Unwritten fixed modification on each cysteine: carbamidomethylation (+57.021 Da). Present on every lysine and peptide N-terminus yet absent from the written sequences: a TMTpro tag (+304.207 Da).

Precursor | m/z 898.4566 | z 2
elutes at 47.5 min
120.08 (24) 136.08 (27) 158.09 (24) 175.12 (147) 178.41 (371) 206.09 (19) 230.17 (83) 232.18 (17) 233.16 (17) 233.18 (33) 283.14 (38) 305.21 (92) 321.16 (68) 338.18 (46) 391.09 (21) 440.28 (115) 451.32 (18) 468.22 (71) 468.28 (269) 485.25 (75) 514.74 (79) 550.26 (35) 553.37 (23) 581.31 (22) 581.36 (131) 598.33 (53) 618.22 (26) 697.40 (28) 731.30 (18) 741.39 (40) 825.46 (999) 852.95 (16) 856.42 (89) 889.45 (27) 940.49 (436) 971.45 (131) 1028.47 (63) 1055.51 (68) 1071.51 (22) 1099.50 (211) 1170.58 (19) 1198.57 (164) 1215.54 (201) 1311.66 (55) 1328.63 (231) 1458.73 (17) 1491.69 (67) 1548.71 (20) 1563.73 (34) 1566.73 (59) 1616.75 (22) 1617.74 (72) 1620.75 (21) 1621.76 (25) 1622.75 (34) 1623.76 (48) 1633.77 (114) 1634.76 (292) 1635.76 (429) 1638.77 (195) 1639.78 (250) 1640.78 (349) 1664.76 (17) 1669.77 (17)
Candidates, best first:
1. YICDDGAVIFYR 99%
Formula: C76[13C]7H123N17[15N]2O23S
Monoisotopic mass: 1794.8935 Da
Error: +2.8 ppm
Explained intensity: 59%
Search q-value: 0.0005
Specificity: one end was not made by the enzyme
What each peak is:
ion	m/z
imm. F	120.08
imm. Y	136.08
y1-NH3+	158.09
y1+	175.12
whole tag	305.21
y2-NH3+	321.16
y2+	338.18
internal-CDD	391.09
a1+	440.28
y3-NH3+	468.22
b1+	468.28
y3+	485.25
a2+	553.37
y4-NH3+	581.31
b2+	581.36
y4+	598.33
y5+	697.40
b3+	741.39
y7+	825.46
b4+	856.42
prec-H2O++	889.45
y8+	940.49
b5+	971.45
b6+	1028.47
y9+	1055.51
a7+	1071.51
b7+	1099.50
a8+	1170.58
b8+	1198.57
y10+	1215.54
b9+	1311.66
y11+	1328.63
b10+	1458.73

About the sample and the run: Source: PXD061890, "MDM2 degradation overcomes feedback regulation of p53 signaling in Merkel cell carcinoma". The sample is from Homo sapiens. Proteins were cut into peptides with trypsin. Instrument = Orbitrap Fusion Lumos; fragmentation = HCD.